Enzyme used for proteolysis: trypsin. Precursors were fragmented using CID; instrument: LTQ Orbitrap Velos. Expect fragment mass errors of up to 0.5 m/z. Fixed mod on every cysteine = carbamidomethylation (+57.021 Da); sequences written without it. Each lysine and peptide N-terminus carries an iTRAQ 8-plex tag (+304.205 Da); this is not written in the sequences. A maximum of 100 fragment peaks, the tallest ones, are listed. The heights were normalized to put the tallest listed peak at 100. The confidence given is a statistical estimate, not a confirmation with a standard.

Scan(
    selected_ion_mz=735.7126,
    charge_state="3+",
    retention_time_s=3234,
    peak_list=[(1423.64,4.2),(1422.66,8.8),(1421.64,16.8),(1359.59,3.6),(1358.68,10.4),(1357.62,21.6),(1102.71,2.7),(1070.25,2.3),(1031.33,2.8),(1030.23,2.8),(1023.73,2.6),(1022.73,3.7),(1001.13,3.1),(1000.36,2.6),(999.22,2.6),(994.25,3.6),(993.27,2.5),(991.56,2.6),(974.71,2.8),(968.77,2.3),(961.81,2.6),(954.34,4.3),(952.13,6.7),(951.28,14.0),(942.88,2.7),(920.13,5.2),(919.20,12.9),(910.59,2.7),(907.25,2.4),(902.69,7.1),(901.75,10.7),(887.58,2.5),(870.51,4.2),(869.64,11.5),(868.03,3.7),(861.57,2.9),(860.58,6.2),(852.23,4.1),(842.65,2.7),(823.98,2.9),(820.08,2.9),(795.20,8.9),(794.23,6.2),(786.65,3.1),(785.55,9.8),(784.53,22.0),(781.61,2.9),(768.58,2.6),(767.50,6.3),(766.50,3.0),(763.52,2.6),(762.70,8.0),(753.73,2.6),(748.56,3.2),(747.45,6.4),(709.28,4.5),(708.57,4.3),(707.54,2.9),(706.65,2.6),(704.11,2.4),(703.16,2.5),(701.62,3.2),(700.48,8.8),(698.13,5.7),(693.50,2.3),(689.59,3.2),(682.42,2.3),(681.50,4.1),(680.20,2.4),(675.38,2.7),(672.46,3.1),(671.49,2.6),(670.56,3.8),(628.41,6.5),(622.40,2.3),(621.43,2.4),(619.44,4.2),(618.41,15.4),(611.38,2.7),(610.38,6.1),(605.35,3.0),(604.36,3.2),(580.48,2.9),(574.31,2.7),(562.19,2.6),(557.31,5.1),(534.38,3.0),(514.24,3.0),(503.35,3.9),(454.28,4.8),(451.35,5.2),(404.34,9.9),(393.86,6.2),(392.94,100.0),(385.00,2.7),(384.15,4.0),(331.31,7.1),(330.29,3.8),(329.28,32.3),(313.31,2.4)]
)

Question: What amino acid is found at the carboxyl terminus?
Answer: R, that is, arginine.

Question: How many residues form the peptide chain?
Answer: Length: 16 residues.

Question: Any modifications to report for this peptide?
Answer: Yes, record oxidation on M9.

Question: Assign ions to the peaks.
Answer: 331.31 (y2 +RR), 574.31 (y4 +NE), 784.53 (y6 +PI), 392.94 (y6²⁺), 901.75 (y15²⁺), 404.34 (b1 +V), 503.35 (b2 +V), 618.41 (b3 +D), 747.45 (b4 +E), 860.58 (b5 +I), 1102.71 (b7 +NQ), 1421.64 (b10 +GM(ox)D), 557.31 (y4-NH3), 766.50 (y6-H2O), 767.50 (y6-NH3), 619.44 (b3 M+1), 748.56 (b4 M+1), 768.58 (y6-NH3 M+1), 785.55 (y6 M+1), 861.57 (b5 M+1), 1422.66 (b10 M+1)

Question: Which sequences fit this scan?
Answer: VVDEINQGM(ox)DPINERR
Match confidence: 99%
Competing matches: n/a

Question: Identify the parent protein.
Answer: Structural maintenance of chromosomes protein 5 (Smc5, A0ABK0LTW9, Rattus norvegicus), residues 1017 to 1032.

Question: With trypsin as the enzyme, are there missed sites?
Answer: Cleavage did not occur after R15; the total is 1.

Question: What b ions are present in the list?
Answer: b1, b2, b3, b4, b5, b7 and b10.